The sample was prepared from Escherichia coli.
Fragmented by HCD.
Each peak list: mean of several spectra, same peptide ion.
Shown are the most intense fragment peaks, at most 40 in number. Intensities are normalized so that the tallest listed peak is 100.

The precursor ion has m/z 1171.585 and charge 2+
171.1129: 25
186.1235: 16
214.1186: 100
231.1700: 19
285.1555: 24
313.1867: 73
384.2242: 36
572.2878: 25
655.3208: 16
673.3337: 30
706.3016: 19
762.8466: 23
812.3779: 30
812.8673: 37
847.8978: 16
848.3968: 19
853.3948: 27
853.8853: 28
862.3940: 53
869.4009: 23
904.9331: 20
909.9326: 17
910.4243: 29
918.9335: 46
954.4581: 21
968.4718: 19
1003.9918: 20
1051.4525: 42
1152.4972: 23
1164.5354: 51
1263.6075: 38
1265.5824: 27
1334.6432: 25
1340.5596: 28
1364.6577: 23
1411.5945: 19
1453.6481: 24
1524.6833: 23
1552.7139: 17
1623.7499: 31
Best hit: HMGWTEAADLIVKGMEGAINAK (60%)
Marked peaks: b15-NH3++ = 812.3779, b15-NH3++ M+1 = 812.8673, b17-H2O++ = 904.9331, b15-NH3 = 1623.7499